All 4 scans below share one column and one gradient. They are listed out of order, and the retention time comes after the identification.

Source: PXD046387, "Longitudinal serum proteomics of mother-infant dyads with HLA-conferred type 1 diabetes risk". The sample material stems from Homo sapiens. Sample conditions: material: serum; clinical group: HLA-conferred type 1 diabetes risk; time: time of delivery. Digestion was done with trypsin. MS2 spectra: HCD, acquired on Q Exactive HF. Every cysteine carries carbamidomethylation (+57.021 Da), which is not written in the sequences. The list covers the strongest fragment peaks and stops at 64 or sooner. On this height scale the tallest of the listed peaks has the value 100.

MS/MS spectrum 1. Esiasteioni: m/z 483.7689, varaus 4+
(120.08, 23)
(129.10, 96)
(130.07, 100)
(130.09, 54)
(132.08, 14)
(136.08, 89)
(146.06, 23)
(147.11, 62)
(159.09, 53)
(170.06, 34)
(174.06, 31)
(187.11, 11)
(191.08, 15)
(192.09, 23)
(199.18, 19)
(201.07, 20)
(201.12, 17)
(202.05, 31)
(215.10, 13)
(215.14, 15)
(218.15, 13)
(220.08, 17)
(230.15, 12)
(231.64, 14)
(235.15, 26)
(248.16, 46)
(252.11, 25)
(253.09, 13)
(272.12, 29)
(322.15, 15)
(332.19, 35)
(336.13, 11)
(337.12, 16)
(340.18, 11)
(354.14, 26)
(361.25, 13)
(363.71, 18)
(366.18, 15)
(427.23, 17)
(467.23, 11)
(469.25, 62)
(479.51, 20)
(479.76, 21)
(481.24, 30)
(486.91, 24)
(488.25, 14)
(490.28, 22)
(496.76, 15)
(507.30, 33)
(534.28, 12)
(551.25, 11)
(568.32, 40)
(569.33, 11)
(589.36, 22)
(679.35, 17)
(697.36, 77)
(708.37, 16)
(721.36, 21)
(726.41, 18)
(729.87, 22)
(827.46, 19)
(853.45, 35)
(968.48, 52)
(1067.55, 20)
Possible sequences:
1) KLQHLENELTHDIITK [confident]
Peak labels:
(120.08, 23) <unassigned>
(129.10, 96) <y1-H2O+>
(130.07, 100) <unassigned>
(130.09, 54) <y1-NH3+>
(132.08, 14) <unassigned>
(136.08, 89) <unassigned>
(146.06, 23) <unassigned>
(147.11, 62) <y1+>
(159.09, 53) <unassigned>
(170.06, 34) <unassigned>
(174.06, 31) <unassigned>
(187.11, 11) <unassigned>
(191.08, 15) <unassigned>
(192.09, 23) <unassigned>
(199.18, 19) <unassigned>
(201.07, 20) <unassigned>
(201.12, 17) <unassigned>
(202.05, 31) <unassigned>
(215.10, 13) <unassigned>
(215.14, 15) <unassigned>
(218.15, 13) <unassigned>
(220.08, 17) <unassigned>
(230.15, 12) <y2-H2O+>
(231.64, 14) <unassigned>
(235.15, 26) <unassigned>
(248.16, 46) <y2+>
(252.11, 25) <unassigned>
(253.09, 13) <unassigned>
(272.12, 29) <unassigned>
(322.15, 15) <unassigned>
(332.19, 35) <unassigned>
(336.13, 11) <internal THD-H2O>
(337.12, 16) <unassigned>
(340.18, 11) <unassigned>
(354.14, 26) <internal THD>
(361.25, 13) <y3+>
(363.71, 18) <y6++>
(366.18, 15) <internal HDI>
(427.23, 17) <unassigned>
(467.23, 11) <internal LTHD>
(469.25, 62) <unassigned>
(479.51, 20) <precursor-NH3++++>
(479.76, 21) <precursor-NH3++++ M+1>
(481.24, 30) <internal ELTH>
(486.91, 24) <b12+++>
(488.25, 14) <b8-NH3++>
(490.28, 22) <b4-NH3+>
(496.76, 15) <b8++>
(507.30, 33) <b4+>
(534.28, 12) <unassigned>
(551.25, 11) <unassigned>
(568.32, 40) <unassigned>
(569.33, 11) <unassigned>
(589.36, 22) <y5+>
(679.35, 17) <unassigned>
(697.36, 77) <unassigned>
(708.37, 16) <unassigned>
(721.36, 21) <b12-NH3++>
(726.41, 18) <y6+>
(729.87, 22) <b12++>
(827.46, 19) <y7+>
(853.45, 35) <unassigned>
(968.48, 52) <unassigned>
(1067.55, 20) <unassigned>
RT: 22.7 min

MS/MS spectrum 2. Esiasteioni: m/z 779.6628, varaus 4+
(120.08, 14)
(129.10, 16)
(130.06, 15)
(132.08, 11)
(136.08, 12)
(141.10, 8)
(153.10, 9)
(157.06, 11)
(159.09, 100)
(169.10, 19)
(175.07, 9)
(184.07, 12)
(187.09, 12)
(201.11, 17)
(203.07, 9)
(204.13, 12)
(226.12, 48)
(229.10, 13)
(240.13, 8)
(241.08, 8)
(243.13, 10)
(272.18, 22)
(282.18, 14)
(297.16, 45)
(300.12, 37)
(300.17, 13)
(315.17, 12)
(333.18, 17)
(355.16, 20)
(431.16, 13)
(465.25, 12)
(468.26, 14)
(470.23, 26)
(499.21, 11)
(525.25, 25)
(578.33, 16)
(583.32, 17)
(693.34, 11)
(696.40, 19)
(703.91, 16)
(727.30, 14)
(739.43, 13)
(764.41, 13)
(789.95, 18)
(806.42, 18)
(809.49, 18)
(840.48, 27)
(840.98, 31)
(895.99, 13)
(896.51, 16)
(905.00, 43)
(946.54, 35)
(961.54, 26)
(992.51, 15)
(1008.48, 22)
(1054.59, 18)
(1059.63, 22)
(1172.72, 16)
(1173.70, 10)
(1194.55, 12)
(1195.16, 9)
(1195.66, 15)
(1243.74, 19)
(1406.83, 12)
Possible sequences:
1) SDPMPQAPALWIETTAYALLHLLLHEGK [confident]
Peak labels:
(120.08, 14) <unassigned>
(129.10, 16) <y1-H2O+>
(130.06, 15) <unassigned>
(132.08, 11) <unassigned>
(136.08, 12) <immonium Y>
(141.10, 8) <internal AP-CO>
(153.10, 9) <unassigned>
(157.06, 11) <unassigned>
(159.09, 100) <immonium W>
(169.10, 19) <internal AP>
(175.07, 9) <a2+>
(184.07, 12) <unassigned>
(187.09, 12) <unassigned>
(201.11, 17) <internal PM-CO>
(203.07, 9) <b2+>
(204.13, 12) <y2+>
(226.12, 48) <internal PQ>
(229.10, 13) <internal PM>
(240.13, 8) <internal APA>
(241.08, 8) <unassigned>
(243.13, 10) <internal IE>
(272.18, 22) <internal LW-CO>
(282.18, 14) <internal PAL>
(297.16, 45) <internal PQA>
(300.12, 37) <b3+>
(300.17, 13) <internal LW>
(315.17, 12) <y3-H2O+>
(333.18, 17) <y3+>
(355.16, 20) <unassigned>
(431.16, 13) <b4+>
(465.25, 12) <internal PQAPA>
(468.26, 14) <internal PALW>
(470.23, 26) <y4+>
(499.21, 11) <unassigned>
(525.25, 25) <internal PMPQA>
(578.33, 16) <internal PQAPAL>
(583.32, 17) <y5+>
(693.34, 11) <unassigned>
(696.40, 19) <y6+>
(703.91, 16) <y12++>
(727.30, 14) <b7+>
(739.43, 13) <y13++>
(764.41, 13) <unassigned>
(789.95, 18) <y14++>
(806.42, 18) <unassigned>
(809.49, 18) <y7+>
(840.48, 27) <y15++>
(840.98, 31) <y15++ M+1>
(895.99, 13) <y16-H2O++>
(896.51, 16) <unassigned>
(905.00, 43) <y16++>
(946.54, 35) <y8+>
(961.54, 26) <y17++>
(992.51, 15) <unassigned>
(1008.48, 22) <b10+>
(1054.59, 18) <y18++>
(1059.63, 22) <y9+>
(1172.72, 16) <y10+>
(1173.70, 10) <unassigned>
(1194.55, 12) <b11+>
(1195.16, 9) <y21++>
(1195.66, 15) <y21++ M+1>
(1243.74, 19) <y11+>
(1406.83, 12) <unassigned>
RT: 42.8 min

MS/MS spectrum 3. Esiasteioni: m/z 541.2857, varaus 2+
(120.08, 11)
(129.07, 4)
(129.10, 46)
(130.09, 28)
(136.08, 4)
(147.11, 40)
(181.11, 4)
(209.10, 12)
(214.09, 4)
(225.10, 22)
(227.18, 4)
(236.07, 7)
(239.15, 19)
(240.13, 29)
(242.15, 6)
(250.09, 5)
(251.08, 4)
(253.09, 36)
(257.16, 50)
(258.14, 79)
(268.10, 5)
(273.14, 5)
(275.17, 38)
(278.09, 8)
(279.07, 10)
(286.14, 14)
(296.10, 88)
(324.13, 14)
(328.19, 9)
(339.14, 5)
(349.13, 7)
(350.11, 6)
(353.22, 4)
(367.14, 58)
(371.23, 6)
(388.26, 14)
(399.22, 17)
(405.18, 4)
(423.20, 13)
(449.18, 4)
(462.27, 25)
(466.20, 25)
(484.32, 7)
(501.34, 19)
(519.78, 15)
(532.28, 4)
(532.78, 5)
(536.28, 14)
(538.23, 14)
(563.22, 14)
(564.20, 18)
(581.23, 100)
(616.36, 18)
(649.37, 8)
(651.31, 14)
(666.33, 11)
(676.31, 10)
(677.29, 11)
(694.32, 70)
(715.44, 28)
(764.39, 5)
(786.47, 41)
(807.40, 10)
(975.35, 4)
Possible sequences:
1) (+43.01)-DHAVDLIQK [probable]
Peak labels:
(120.08, 11) <unassigned>
(129.07, 4) <unassigned>
(129.10, 46) <y1-H2O+>
(130.09, 28) <y1-NH3+>
(136.08, 4) <unassigned>
(147.11, 40) <y1+>
(181.11, 4) <internal HA-CO>
(209.10, 12) <internal HA>
(214.09, 4) <unassigned>
(225.10, 22) <unassigned>
(227.18, 4) <internal LI>
(236.07, 7) <unassigned>
(239.15, 19) <unassigned>
(240.13, 29) <unassigned>
(242.15, 6) <internal IQ>
(250.09, 5) <unassigned>
(251.08, 4) <unassigned>
(253.09, 36) <unassigned>
(257.16, 50) <y2-H2O+>
(258.14, 79) <y2-NH3+>
(268.10, 5) <a2+>
(273.14, 5) <unassigned>
(275.17, 38) <y2+>
(278.09, 8) <b2-H2O+>
(279.07, 10) <unassigned>
(286.14, 14) <internal AVD>
(296.10, 88) <b2+>
(324.13, 14) <unassigned>
(328.19, 9) <internal VDL>
(339.14, 5) <a3+>
(349.13, 7) <b3-H2O+>
(350.11, 6) <unassigned>
(353.22, 4) <unassigned>
(367.14, 58) <b3+>
(371.23, 6) <y3-NH3+>
(388.26, 14) <y3+>
(399.22, 17) <internal AVDL>
(405.18, 4) <unassigned>
(423.20, 13) <internal HAVD>
(449.18, 4) <unassigned>
(462.27, 25) <y8++>
(466.20, 25) <b4+>
(484.32, 7) <y4-NH3+>
(501.34, 19) <y4+>
(519.78, 15) <unassigned>
(532.28, 4) <precursor-H2O++>
(532.78, 5) <unassigned>
(536.28, 14) <unassigned>
(538.23, 14) <unassigned>
(563.22, 14) <b5-H2O+>
(564.20, 18) <unassigned>
(581.23, 100) <b5+>
(616.36, 18) <y5+>
(649.37, 8) <unassigned>
(651.31, 14) <unassigned>
(666.33, 11) <unassigned>
(676.31, 10) <b6-H2O+>
(677.29, 11) <unassigned>
(694.32, 70) <b6+>
(715.44, 28) <y6+>
(764.39, 5) <unassigned>
(786.47, 41) <y7+>
(807.40, 10) <b7+>
(975.35, 4) <unassigned>
RT: 21.1 min

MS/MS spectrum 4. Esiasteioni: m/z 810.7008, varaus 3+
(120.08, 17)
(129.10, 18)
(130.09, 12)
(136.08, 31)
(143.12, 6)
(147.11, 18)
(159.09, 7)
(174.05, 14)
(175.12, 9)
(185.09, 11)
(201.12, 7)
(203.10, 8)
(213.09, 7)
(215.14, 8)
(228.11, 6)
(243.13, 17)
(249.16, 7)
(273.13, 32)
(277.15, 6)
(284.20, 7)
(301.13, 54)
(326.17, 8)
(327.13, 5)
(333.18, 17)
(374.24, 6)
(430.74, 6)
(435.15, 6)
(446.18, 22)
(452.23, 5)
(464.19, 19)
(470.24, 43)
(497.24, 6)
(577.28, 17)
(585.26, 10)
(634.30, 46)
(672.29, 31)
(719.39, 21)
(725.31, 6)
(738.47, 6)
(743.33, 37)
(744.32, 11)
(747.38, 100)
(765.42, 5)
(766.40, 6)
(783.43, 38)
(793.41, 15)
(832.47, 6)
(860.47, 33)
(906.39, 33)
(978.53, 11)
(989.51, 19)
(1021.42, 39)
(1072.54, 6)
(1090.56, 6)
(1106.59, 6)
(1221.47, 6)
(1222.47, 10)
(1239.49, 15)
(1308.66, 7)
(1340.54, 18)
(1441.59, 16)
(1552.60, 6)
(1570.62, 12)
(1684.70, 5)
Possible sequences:
1) HYYIGIIETTW(+31.99)DYASDHGEK [probable]
Peak labels:
(120.08, 17) <unassigned>
(129.10, 18) <y1-H2O+>
(130.09, 12) <y1-NH3+>
(136.08, 31) <immonium Y>
(143.12, 6) <unassigned>
(147.11, 18) <y1+>
(159.09, 7) <immonium W>
(174.05, 14) <unassigned>
(175.12, 9) <unassigned>
(185.09, 11) <internal TT-H2O>
(201.12, 7) <unassigned>
(203.10, 8) <internal TT>
(213.09, 7) <unassigned>
(215.14, 8) <internal IE-CO>
(228.11, 6) <unassigned>
(243.13, 17) <internal IE>
(249.16, 7) <internal YI-CO>
(273.13, 32) <a2+>
(277.15, 6) <internal YI>
(284.20, 7) <internal IGI>
(301.13, 54) <b2+>
(326.17, 8) <unassigned>
(327.13, 5) <internal YY>
(333.18, 17) <y3+>
(374.24, 6) <unassigned>
(430.74, 6) <b7++>
(435.15, 6) <internal TW(+31.99)D>
(446.18, 22) <b3-H2O+>
(452.23, 5) <unassigned>
(464.19, 19) <b3+>
(470.24, 43) <y4+>
(497.24, 6) <internal YYIG>
(577.28, 17) <b4+>
(585.26, 10) <y5+>
(634.30, 46) <b5+>
(672.29, 31) <y6+>
(719.39, 21) <a6+>
(725.31, 6) <y7-H2O+>
(738.47, 6) <unassigned>
(743.33, 37) <y7+>
(744.32, 11) <unassigned>
(747.38, 100) <b6+>
(765.42, 5) <unassigned>
(766.40, 6) <unassigned>
(783.43, 38) <unassigned>
(793.41, 15) <unassigned>
(832.47, 6) <a7+>
(860.47, 33) <b7+>
(906.39, 33) <y8+>
(978.53, 11) <unassigned>
(989.51, 19) <b8+>
(1021.42, 39) <y9+>
(1072.54, 6) <b9-H2O+>
(1090.56, 6) <b9+>
(1106.59, 6) <unassigned>
(1221.47, 6) <y10-H2O+>
(1222.47, 10) <y10-NH3+>
(1239.49, 15) <y10+>
(1308.66, 7) <unassigned>
(1340.54, 18) <y11+>
(1441.59, 16) <y12+>
(1552.60, 6) <unassigned>
(1570.62, 12) <y13+>
(1684.70, 5) <unassigned>
RT: 31.4 min